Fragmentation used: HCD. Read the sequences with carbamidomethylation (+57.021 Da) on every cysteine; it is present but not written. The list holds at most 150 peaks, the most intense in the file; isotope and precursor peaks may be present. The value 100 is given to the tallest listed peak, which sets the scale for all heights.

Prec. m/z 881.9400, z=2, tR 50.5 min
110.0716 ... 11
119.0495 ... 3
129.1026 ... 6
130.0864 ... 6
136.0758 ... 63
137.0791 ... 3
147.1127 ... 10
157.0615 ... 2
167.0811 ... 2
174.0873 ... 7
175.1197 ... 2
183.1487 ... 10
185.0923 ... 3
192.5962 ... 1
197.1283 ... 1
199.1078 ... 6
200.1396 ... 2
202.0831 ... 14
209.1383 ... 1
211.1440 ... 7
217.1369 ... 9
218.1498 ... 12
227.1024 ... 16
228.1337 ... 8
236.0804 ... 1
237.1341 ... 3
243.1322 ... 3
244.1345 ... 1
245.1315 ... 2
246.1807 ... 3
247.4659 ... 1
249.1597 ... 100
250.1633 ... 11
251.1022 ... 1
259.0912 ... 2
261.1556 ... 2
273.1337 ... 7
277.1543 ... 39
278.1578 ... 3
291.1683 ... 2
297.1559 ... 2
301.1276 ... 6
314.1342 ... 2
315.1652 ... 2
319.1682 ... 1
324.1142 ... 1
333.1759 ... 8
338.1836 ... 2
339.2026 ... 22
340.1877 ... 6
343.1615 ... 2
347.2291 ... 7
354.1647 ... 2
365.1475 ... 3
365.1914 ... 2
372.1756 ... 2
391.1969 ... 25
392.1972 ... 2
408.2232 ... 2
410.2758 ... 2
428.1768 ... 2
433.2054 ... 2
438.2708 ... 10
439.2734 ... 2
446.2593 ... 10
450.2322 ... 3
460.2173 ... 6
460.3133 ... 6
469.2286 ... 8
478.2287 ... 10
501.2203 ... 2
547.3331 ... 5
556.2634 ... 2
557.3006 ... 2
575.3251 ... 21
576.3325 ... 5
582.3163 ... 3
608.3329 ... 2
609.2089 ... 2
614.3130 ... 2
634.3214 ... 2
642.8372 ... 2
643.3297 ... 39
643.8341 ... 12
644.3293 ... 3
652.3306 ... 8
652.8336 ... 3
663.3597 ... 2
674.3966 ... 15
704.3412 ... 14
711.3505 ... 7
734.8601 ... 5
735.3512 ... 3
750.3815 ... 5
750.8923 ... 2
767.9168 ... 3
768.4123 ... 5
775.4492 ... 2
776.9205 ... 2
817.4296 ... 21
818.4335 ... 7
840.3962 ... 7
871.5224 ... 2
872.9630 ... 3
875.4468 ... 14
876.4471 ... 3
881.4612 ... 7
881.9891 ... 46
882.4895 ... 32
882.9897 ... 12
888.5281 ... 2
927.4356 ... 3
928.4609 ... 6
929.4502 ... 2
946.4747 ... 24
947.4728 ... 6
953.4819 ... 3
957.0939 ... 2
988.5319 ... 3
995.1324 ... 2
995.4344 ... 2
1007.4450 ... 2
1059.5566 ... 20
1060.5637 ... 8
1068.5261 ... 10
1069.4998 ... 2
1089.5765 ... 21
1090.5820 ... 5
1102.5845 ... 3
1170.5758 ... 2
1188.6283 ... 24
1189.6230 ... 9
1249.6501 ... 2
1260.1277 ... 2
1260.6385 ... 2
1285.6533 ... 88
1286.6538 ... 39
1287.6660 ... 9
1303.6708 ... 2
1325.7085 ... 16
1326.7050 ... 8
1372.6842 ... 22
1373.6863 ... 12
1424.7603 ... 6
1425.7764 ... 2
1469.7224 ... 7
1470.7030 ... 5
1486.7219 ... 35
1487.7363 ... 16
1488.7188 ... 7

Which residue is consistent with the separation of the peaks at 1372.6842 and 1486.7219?
Observed 114.0377, residue mass 114.0429, matched to asparagine (N).

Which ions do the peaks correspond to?
| m/z | ion |
|---|---|
| 129.1026 | y(1)-H2O |
| 130.0864 | y(1)-NH3 |
| 136.0758 | imm Y |
| 137.0791 | imm Y iso1 |
| 147.1127 | y(1) |
| 167.0811 | internal SP-H2O |
| 174.0873 | internal NS-CO |
| 185.0923 | internal SP |
| 199.1078 | internal PE-CO |
| 200.1396 | y(2)-H2O |
| 202.0831 | internal NS |
| 218.1498 | y(2) |
| 227.1024 | internal PE |
| 228.1337 | internal IN |
| 243.1322 | internal EL |
| 249.1597 | a(2) |
| 250.1633 | a(2) iso1 |
| 259.0912 | internal EE |
| 277.1543 | b(2) |
| 278.1578 | b(2) iso1 |
| 314.1342 | internal SPE |
| 315.1652 | y(3)-H2O |
| 333.1759 | y(3) |
| 340.1877 | internal PEL |
| 354.1647 | internal ELE-H2O |
| 372.1756 | internal ELE |
| 391.1969 | b(3) |
| 392.1972 | b(3) iso1 |
| 428.1768 | internal NSPE |
| 446.2593 | y(4) |
| 450.2322 | a(4) |
| 460.2173 | b(4)-H2O |
| 469.2286 | internal PELE |
| 478.2287 | b(4) |
| 501.2203 | internal ELEE |
| 582.3163 | internal PELEL |
| 634.3214 | y(11)-H2O++ |
| 643.3297 | y(11)++ |
| 643.8341 | y(11)++ iso1 |
| 704.3412 | y(6) |
| 711.3505 | internal PELELE |
| 734.8601 | y(13)-H2O++ |
| 735.3512 | y(13)-NH3++ |
| 817.4296 | y(7) |
| 818.4335 | y(7) iso1 |
| 928.4609 | y(8)-H2O |
| 929.4502 | y(8)-NH3 |
| 946.4747 | y(8) |
| 947.4728 | y(8) iso1 |
| 1059.5566 | y(9) |
| 1060.5637 | y(9) iso1 |
| 1170.5758 | b(10)-H2O |
| 1285.6533 | y(11) |
| 1286.6538 | y(11) iso1 |
| 1287.6660 | y(11) iso2 |
| 1372.6842 | y(12) |
| 1373.6863 | y(12) iso1 |
| 1486.7219 | y(13) |
| 1487.7363 | y(13) iso1 |

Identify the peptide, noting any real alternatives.
YINSPELELEELN[Deamidated]AK - 99%

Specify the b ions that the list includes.
b2, b3 and b4.